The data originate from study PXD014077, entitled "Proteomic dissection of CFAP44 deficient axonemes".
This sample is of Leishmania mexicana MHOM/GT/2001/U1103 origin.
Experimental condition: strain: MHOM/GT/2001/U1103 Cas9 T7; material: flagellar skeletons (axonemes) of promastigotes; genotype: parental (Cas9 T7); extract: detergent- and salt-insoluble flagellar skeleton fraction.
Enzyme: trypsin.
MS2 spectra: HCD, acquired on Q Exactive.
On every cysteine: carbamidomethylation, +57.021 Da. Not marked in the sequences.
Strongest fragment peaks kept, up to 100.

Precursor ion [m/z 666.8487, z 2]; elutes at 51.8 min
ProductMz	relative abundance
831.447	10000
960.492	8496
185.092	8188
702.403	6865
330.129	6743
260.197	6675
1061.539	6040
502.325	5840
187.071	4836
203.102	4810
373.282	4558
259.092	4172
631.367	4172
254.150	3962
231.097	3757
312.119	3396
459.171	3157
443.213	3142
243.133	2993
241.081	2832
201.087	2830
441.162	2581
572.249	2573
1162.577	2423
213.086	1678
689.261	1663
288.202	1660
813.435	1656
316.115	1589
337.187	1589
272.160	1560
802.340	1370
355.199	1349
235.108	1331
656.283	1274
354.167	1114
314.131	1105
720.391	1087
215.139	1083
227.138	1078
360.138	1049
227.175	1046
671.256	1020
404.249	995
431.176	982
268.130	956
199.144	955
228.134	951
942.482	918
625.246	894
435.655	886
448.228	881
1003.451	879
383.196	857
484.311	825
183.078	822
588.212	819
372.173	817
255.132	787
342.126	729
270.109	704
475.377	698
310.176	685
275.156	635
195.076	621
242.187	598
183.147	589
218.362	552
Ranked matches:
1. GLTTEEAEELLK, 0.99
Modified residues: none | Formula: C57H97N13O23 | Theoretical neutral mass: 1331.6820 Da | Mass error: +0.6 ppm | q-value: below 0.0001 | Protein match: Plasma membrane ATPase (LMXM_18_1520, E9ART6) | Residues: 61-72 | Organism: Leishmania mexicana | Observed mass: 1331.683 Da | Stretches of unproven order: G1-L2, L11-K12
Fragment annotation:
| m/z | ion |
|---|---|
| 183.08 | internal EA-18 |
| 185.09 | internal TT-18 |
| 201.09 | internal EA |
| 203.10 | internal TT |
| 213.09 | internal TE-18 |
| 215.14 | internal LT |
| 227.18 | internal LL |
| 231.10 | internal TE |
| 241.08 | internal EE-18 |
| 242.19 | y2-18 |
| 243.13 | internal EL |
| 254.15 | b3-18 |
| 259.09 | internal EE |
| 260.20 | y2 |
| 272.16 | b3 |
| 312.12 | internal EEA-18 |
| 330.13 | internal EEA |
| 355.20 | b4-18 |
| 360.14 | internal TEE |
| 373.28 | y3 |
| 431.18 | internal TEEA |
| 443.21 | internal AEEL |
| 459.17 | internal EEAE |
| 484.31 | y4-18 |
| 502.33 | y4 |
| 631.37 | y5 |
| 702.40 | y6 |
| 813.44 | y7-18 |
| 831.45 | y7 |
| 942.48 | y8-18 |
| 960.49 | y8 |
| 1061.54 | y9 |
| 1162.58 | y10 |